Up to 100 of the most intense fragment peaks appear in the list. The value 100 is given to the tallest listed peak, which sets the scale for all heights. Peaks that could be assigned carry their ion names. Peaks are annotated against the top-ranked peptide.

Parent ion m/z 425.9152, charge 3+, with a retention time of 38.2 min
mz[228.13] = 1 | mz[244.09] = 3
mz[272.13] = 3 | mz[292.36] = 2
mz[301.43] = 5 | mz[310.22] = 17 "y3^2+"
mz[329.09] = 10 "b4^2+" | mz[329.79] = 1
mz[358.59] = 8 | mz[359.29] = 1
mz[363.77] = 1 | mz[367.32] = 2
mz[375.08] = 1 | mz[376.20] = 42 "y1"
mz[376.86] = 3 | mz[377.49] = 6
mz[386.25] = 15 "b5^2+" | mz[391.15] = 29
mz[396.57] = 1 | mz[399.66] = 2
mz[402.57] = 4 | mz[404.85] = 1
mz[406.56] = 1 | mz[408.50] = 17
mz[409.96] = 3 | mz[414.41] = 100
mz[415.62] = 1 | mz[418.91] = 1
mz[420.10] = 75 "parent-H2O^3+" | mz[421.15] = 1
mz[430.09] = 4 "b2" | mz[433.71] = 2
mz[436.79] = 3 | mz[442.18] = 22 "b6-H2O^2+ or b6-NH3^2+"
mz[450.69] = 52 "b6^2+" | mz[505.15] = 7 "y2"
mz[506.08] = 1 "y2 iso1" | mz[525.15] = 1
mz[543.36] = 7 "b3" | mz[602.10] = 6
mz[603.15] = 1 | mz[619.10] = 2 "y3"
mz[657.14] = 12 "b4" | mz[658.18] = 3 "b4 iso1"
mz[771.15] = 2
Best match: [+229.1629]-AELNNEK[+229.1629]
Certainty: 99%
Chemical formula: C49[13C]8H96N12[15N]2O18 | Calculated mass: 1274.7236 Da | Explained intensity: 55% | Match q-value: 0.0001 | Protein match: AP-2 complex subunit beta (Ap2b1, Q9DBG3) | Location: 20-26 | Organism: Mus musculus | Observed mass: 1274.724 Da

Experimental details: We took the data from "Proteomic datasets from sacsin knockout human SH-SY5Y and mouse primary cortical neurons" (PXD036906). Derived from Mus musculus. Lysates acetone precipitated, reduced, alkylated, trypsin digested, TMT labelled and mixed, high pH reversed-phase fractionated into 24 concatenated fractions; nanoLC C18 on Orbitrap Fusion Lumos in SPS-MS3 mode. The peptides come from proteins digested with trypsin. Fragmentation used: CID. Fragment masses are of low resolution, good to about 0.5 m/z.